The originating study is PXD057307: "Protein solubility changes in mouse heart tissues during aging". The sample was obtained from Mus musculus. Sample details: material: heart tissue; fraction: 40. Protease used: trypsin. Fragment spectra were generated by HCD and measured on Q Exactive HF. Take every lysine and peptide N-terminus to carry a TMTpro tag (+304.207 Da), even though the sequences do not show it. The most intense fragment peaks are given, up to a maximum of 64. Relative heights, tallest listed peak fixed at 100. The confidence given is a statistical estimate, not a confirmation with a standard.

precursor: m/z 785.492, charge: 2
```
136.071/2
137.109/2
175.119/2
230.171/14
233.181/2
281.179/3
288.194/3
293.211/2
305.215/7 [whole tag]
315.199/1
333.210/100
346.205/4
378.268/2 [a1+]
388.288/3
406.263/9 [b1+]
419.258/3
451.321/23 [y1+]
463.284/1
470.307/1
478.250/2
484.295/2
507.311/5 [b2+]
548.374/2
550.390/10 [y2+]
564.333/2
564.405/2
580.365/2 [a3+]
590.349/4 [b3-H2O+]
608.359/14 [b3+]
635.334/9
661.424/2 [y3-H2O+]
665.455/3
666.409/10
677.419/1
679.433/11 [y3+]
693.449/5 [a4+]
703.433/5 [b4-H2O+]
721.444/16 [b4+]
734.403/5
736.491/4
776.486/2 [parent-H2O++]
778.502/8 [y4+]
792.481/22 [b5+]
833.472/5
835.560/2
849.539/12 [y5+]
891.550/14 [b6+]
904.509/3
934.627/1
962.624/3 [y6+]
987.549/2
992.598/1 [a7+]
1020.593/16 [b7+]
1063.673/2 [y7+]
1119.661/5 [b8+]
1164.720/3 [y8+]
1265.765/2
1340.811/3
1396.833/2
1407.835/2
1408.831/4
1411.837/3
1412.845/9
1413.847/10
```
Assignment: TTTIAVEVK
Probability correct: 99%
Molecular formula: C58[13C]14H126N12[15N]4O21 | Theoretical neutral mass: 1568.9635 Da | Protein: Vigilin (Hdlbp, Q8VDJ3) | Location: 295-303 | Protein's organism: Mus musculus | Neutral mass: 1568.969 Da | Order not shown by the fragments: none